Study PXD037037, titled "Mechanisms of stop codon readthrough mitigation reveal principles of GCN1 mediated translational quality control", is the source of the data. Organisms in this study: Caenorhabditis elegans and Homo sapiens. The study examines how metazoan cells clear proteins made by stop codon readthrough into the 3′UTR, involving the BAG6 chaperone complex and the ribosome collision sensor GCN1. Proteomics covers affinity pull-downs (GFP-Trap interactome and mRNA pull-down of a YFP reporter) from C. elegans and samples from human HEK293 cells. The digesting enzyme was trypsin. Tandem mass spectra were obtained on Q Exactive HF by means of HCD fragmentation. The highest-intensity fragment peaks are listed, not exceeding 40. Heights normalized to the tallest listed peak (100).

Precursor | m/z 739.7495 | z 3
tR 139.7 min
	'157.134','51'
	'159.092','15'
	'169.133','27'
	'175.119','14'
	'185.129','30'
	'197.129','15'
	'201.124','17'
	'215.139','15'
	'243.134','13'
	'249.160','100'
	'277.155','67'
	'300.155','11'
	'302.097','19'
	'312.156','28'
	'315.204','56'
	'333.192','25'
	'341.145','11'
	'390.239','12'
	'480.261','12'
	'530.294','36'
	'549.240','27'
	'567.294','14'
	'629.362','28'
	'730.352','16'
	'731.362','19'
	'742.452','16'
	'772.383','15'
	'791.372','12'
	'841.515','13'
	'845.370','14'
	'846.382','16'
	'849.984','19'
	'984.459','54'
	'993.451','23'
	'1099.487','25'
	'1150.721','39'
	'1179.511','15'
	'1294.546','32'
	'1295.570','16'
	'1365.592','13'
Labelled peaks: 201.124 y(2)-NH3 | 215.139 int LE-CO | 243.134 int LE | 249.160 a(2) | 277.155 b(2) | 315.204 y(3) | 341.145 int PEN | 390.239 b(3) | 530.294 y(6) | 549.240 int PENHA | 629.362 y(7) | 742.452 y(8) | 841.515 y(9) | 849.984 y(17)++ | 1150.721 y(12)
Proposed peptide: IYLEPENHAPLVVLVGGTPAK, probability 0.90
Protein's organism: Caenorhabditis elegans | Neutral mass: 2216.227 Da | Order not fixed by the main ion series: I1-Y2, P5-A9, P10-V12, G16-T18, P19-K21